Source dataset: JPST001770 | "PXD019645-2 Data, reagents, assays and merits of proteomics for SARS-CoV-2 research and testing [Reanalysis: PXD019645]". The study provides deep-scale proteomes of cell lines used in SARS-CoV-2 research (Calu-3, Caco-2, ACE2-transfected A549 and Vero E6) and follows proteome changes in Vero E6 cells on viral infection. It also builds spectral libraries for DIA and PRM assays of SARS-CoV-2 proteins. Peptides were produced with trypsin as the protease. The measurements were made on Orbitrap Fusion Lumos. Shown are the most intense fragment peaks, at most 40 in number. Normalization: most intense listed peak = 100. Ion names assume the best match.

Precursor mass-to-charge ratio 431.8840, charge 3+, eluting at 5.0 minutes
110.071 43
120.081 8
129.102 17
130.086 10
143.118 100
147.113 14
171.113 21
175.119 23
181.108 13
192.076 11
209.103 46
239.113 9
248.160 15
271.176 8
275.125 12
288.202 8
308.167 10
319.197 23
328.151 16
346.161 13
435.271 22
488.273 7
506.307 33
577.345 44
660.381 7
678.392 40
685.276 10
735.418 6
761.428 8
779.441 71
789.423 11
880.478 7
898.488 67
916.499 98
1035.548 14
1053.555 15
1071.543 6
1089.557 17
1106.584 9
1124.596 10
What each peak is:
mz,ion
319.197,y3
129.102,y1-H2O
248.160,y2
147.113,y1
130.086,y1-NH3
685.276,b7-CH4SO
660.381,y6
Interpretation: M[Oxidation]ADKDGDLIATK
P(correct): 90%
Competing matches: none found
Elemental formula: C53H92N14O21S
Monoisotopic mass: 1292.6282 Da
Matched intensity: 11%
Precursor neutral mass: 1292.630 Da